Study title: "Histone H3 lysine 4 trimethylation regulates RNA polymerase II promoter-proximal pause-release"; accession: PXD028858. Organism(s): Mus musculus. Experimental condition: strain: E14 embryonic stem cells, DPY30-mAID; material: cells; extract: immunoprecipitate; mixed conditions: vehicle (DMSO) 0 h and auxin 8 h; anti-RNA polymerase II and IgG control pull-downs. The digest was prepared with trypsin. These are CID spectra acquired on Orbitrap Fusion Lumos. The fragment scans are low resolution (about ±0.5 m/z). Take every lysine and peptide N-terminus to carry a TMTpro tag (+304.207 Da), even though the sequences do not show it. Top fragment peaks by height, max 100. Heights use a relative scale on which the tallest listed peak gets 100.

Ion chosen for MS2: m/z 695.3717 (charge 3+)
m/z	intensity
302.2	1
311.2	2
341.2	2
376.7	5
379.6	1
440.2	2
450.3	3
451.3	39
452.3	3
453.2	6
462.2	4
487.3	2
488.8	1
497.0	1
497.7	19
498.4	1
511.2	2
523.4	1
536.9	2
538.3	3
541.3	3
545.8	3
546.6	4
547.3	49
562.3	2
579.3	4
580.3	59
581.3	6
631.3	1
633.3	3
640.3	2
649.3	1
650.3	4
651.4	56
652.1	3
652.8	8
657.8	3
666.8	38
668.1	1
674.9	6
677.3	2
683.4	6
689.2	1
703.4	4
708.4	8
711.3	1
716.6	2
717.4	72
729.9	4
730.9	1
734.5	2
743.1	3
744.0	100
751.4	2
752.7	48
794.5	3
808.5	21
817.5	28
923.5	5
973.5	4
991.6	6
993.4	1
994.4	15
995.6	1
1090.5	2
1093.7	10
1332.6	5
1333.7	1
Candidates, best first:
1. GETTTEAVD(-18.01)AATAEK: 0.85
Formula: C76[13C]14H148N18[15N]4O33 | Monoisotopic mass: 2083.0930 Da | Mass error: +0.1 ppm | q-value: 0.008 | From protein: Immunoglobulin G-binding protein G (spg, P06654) | Location: 240-254
Assigned peaks:
- y(4)^2, 376.7
- y(1), 451.3
- y(1) M+1, 452.3
- b(7)^2, 497.7
- y(8)-18^2, 536.9
- b(8)-18^2, 538.3
- y(8)^2, 545.8
- b(8)^2, 547.3
- y(2)-18, 562.3
- y(2), 580.3
- y(3)-18, 633.3
- y(3), 651.4
- b(11)-18^2, 657.8
- b(11)^2, 666.8
- b(12)-18^2, 708.4
- b(12)^2, 717.4
- b(13)-18^2, 744.0
- b(13)^2 or y(4), 752.7
- b(5), 794.5
- b(14)-18^2, 808.5
- b(14)^2, 817.5
- b(6), 923.5
- y(7)-18, 973.5
- y(7), 991.6
- b(7), 994.4
- b(7) M+1, 995.6
- b(8), 1093.7
- b(11), 1332.6
- b(11) M+1, 1333.7